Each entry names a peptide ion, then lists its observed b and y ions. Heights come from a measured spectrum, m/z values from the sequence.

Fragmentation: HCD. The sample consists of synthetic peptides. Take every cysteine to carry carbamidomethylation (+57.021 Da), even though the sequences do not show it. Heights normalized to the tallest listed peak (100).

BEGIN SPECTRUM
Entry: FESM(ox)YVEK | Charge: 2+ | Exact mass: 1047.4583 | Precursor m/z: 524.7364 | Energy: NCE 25
147.11: 8 "y1"
276.16: 12 "y2"
277.12: 52 "b2"
364.15: 3 "b3"
375.22: 6 "y3"
386.68: 5 "y6^2"
451.20: 1 "y7^2"
511.19: 2 "b4"
538.29: 8 "y4"
674.25: 2 "b5"
685.32: 6 "y5"
772.35: 100 "y6"
901.40: 19 "y7"
END SPECTRUM

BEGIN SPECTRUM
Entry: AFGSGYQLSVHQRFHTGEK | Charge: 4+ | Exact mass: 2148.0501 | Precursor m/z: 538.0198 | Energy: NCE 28
147.11: 6 "y1"
219.11: 22 "b2"
276.13: 4 "b3"
333.18: 2 "y3"
434.22: 3 "y4"
480.26: 3 "y12^3"
501.76: 3 "y8^2"
522.94: 3 "y13^3"
570.29: 10 "y9^2"
571.28: 4 "y5"
577.30: 11 "y14^3"
596.30: 27 "y15^3"
606.30: 2 "b16^3"
619.82: 9 "y10^2"
625.31: 23 "b17^3"
625.32: 23 "y16^3"
638.31: 25 "b12^2"
644.32: 100 "y17^3"
663.34: 48 "y11^2"
668.32: 2 "b18^3"
693.34: 11 "y18^3"
718.35: 1 "y6"
719.88: 60 "y12^2"
783.91: 51 "y13^2"
865.44: 10 "y14^2"
893.95: 22 "y15^2"
937.46: 2 "b17^2"
937.47: 2 "y16^2"
965.98: 2 "y17^2"
END SPECTRUM

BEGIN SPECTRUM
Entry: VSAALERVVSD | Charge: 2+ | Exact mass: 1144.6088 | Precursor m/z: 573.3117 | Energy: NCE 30
134.04: 24 "y1"
187.11: 49 "b2"
221.08: 100 "y2"
258.14: 20 "b3"
320.15: 12 "y3"
329.18: 17 "b4"
364.21: 32 "b7^2"
413.74: 16 "b8^2"
575.31: 27 "y5"
704.36: 67 "y6"
727.41: 20 "b7"
817.44: 91 "y7"
826.48: 51 "b8"
888.48: 84 "y8"
925.55: 56 "b9"
959.52: 96 "y9"
1046.55: 70 "y10"
END SPECTRUM

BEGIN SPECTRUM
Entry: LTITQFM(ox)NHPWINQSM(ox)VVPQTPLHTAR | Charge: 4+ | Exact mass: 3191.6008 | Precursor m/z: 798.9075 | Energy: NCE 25
175.12: 2 "y1"
215.14: 23 "b2"
347.70: 2 "y6^2"
429.27: 3 "b4"
462.26: 2 "y8^2"
510.78: 53 "y9^2"
560.32: 9 "y10^2"
683.37: 3 "y12^2"
693.34: 2 "b11^2"
694.40: 10 "y6"
726.89: 7 "y13^2"
749.88: 4 "b12^2"
795.45: 6 "y7"
830.41: 3 "y21^3"
847.94: 3 "y15^2"
870.93: 4 "b14^2"
879.43: 13 "y22^3"
914.45: 7 "b15^2"
922.12: 10 "y23^3"
955.80: 27 "y24^3"
987.96: 9 "b16^2"
993.50: 24 "y25^3"
1020.56: 100 "y9"
1037.50: 15 "b17^2"
1119.63: 6 "y10"
END SPECTRUM

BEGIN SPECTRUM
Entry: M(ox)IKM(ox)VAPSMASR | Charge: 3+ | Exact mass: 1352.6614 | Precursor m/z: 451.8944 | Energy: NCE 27
175.12: 12 "y1"
261.13: 2 "b2"
262.15: 1 "y2"
268.63: 5 "b4^2"
318.17: 7 "b5^2"
324.66: 19 "y6^2"
333.19: 6 "y3"
353.68: 3 "b6^2"
360.18: 1 "y7^2"
389.22: 4 "b3"
402.21: 6 "b7^2"
464.23: 10 "y4"
536.26: 11 "b4"
546.77: 5 "b10^2"
547.28: 5 "y10^2"
551.26: 18 "y5"
590.28: 4 "b11^2"
635.33: 34 "b5"
648.31: 100 "y6"
706.36: 7 "b6"
803.42: 1 "b7"
818.42: 1 "y8"
END SPECTRUM

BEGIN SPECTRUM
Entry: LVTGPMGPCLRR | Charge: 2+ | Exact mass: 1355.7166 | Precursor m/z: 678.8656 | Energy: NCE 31
175.12: 78 "y1"
213.16: 42 "b2"
314.21: 6 "b3"
379.71: 5 "y6^2"
445.23: 100 "y7^2"
493.75: 15 "y8^2"
522.27: 24 "y9^2"
572.79: 65 "y10^2"
622.32: 25 "y11^2"
656.34: 10 "b7"
701.39: 8 "y5"
758.41: 8 "y6"
889.45: 51 "y7"
986.50: 5 "y8"
1026.51: 20 "b10"
1043.52: 7 "y9"
1144.57: 13 "y10"
1182.61: 20 "b11"
END SPECTRUM

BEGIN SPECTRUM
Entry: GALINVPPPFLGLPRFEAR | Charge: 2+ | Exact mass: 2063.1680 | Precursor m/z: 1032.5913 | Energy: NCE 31
175.12: 21 "y1"
242.15: 28 "b3"
246.16: 42 "y2"
355.23: 5 "b4"
469.28: 11 "b5"
568.35: 17 "b6"
665.40: 4 "b7"
748.92: 100 "y13^2"
1302.73: 4 "y11"
1399.78: 5 "y12"
1496.84: 27 "y13"
END SPECTRUM

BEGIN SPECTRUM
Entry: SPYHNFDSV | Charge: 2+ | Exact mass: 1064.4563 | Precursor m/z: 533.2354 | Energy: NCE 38
118.09: 100 "y1"
185.09: 28 "b2"
205.12: 98 "y2"
300.13: 8 "b5^2"
320.15: 2 "y3"
348.16: 7 "b3"
373.67: 4 "b6^2"
431.18: 22 "b7^2"
474.70: 2 "b8^2"
485.21: 43 "b4"
599.26: 45 "b5"
718.32: 14 "y6"
746.33: 23 "b6"
861.35: 35 "b7"
881.38: 2 "y7"
948.38: 5 "b8"
END SPECTRUM

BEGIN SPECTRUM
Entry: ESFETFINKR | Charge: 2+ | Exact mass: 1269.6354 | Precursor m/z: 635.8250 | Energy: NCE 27
175.12: 18 "y1"
217.08: 20 "b2"
303.21: 9 "y2"
339.21: 3 "y5^2"
364.15: 15 "b3"
389.73: 21 "y6^2"
417.26: 40 "y3"
454.25: 19 "y7^2"
493.19: 12 "b4"
527.79: 98 "y8^2"
530.34: 50 "y4"
571.30: 64 "y9^2"
594.24: 7 "b5"
677.41: 74 "y5"
741.31: 3 "b6"
778.46: 100 "y6"
854.39: 1 "b7"
907.50: 52 "y7"
968.44: 1 "b8"
1054.57: 21 "y8"
1096.53: 1 "b9"
1141.60: 2 "y9"
END SPECTRUM

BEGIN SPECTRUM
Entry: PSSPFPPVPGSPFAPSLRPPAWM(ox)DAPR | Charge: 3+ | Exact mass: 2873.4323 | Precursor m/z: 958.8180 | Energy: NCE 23
175.12: 8 "y1"
185.09: 4 "b2"
272.12: 10 "b3"
343.21: 18 "y3"
369.18: 5 "b4"
516.25: 22 "b5"
613.30: 6 "b6"
755.39: 4 "y13^2"
809.42: 24 "b8"
912.96: 5 "y16^2"
956.48: 7 "y17^2"
958.51: 100 "b19^2"
1033.52: 58 "y19^2"
1131.58: 19 "y21^2"
1180.10: 38 "y22^2"
1253.64: 7 "y23^2"
1266.62: 5 "b24^2"
1302.14: 7 "b25^2"
1302.17: 7 "y24^2"
END SPECTRUM